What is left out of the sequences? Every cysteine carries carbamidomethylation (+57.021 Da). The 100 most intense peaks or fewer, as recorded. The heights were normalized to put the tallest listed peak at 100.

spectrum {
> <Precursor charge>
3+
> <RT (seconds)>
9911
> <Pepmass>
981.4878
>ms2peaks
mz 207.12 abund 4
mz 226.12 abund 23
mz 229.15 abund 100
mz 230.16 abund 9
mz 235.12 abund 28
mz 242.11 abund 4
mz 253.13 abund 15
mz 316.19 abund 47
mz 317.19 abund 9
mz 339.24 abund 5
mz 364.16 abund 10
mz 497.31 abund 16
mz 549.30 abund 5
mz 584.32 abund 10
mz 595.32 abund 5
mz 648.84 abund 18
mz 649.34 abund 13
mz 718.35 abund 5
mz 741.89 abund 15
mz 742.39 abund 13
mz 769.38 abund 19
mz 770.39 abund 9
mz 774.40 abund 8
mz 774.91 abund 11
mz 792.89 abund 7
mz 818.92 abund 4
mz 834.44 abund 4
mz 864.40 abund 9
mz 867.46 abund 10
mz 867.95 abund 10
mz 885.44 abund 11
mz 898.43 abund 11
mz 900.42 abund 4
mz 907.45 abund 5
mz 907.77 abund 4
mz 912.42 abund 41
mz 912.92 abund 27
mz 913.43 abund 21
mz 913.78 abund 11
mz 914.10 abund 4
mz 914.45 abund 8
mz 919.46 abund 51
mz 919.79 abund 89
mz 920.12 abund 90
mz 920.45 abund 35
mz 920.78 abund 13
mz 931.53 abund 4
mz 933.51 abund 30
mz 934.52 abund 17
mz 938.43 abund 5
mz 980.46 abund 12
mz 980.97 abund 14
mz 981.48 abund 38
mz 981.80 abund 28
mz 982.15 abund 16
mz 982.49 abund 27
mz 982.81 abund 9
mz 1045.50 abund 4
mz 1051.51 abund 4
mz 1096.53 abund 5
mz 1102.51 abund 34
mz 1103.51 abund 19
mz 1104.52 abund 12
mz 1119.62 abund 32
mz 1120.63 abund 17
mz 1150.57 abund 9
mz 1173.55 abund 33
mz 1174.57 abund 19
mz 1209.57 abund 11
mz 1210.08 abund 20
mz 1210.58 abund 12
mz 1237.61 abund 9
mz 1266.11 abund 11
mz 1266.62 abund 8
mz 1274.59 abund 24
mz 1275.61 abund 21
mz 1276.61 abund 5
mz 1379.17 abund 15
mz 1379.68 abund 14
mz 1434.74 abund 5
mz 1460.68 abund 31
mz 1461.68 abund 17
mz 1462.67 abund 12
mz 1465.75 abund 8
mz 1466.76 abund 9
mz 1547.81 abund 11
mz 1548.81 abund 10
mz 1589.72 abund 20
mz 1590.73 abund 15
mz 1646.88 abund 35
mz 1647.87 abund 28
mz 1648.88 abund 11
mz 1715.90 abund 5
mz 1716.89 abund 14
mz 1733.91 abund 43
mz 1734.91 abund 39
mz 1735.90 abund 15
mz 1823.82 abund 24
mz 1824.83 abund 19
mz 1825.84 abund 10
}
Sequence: SVPQIGHSTLVPHEWTAGFEGYSLSSR (very strong, 99%)
PTMs: none
Formula: C132H196N36O41
Calculated mass: 2941.4359 Da
Error: +1.9 ppm
Share of listed intensity explained: 32%
Backbone bonds with an ion: 13 of 26
Protein match: Cytokine receptor-like factor 3 (CRLF3, Q8IUI8)
Position in protein: 263-289
Organism: Homo sapiens
Observed mass: 2941.442 Da
Residues the ladder does not order: S1-Q4, G6-T9, L10-V11, P12-H13, G21-Y22, S23-R27
Assigned peaks: 549.30 [y5] | 769.38 [y7] | 898.43 [y8] | 1045.50 [y9] | 1102.51 [y10] | 1173.55 [y11] | 1274.59 [y12] | 1460.68 [y13] | 1589.72 [y14] | 1823.82 [y16] | 912.42 [y16^2+] | 1209.57 [y22^2+] | 1266.11 [y23^2+] | 907.45 [b9] | 1119.62 [b11] | 741.89 [b14^2+] | 885.44 [b16^2+] | 1465.75 [b14-NH3] | 981.48 [parent^3+] | 364.16 [int PHE] | 742.39 [b14^2+ isotope] | 770.39 [y7 isotope] | 1103.51 [y10 isotope] | 1104.52 [y10 2nd isotope] | 1120.63 [b11 isotope] | 1210.08 [y22^2+ isotope] | 1210.58 [y22^2+ 2nd isotope] | 1266.62 [y23^2+ isotope] | 1461.68 [y13 isotope] | 1462.67 [y13 2nd isotope] | 1466.76 [b14-NH3 isotope] | 1590.73 [y14 isotope] | 1824.83 [y16 isotope] | 1825.84 [y16 2nd isotope]

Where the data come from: Biological source: Homo sapiens. Fragmentation technique: HCD.